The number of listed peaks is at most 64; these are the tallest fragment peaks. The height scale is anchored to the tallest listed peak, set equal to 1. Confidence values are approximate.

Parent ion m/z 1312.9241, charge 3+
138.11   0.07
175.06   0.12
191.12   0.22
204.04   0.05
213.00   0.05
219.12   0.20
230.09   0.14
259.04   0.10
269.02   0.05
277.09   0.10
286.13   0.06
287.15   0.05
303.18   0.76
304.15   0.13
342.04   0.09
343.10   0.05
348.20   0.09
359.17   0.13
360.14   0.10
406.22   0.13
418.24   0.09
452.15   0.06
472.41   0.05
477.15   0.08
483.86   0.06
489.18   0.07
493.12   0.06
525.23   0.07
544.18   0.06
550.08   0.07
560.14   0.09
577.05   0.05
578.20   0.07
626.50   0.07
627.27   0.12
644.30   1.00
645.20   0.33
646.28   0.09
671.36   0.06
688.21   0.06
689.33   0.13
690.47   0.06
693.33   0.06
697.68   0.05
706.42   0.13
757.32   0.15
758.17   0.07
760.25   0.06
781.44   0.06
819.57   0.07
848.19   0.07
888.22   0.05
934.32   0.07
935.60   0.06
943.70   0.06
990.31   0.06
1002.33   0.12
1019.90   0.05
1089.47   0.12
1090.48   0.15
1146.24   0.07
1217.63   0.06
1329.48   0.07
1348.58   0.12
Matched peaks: no assignments
Suggested sequence: unidentified
Measured neutral mass: 3935.750 Da

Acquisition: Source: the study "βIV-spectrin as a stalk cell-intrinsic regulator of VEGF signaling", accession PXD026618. The sample derives from Mus musculus. Conditions of this sample: material: endothelial cells. Measured on Orbitrap Fusion Lumos. Fragment masses are of low resolution, good to about 0.5 m/z.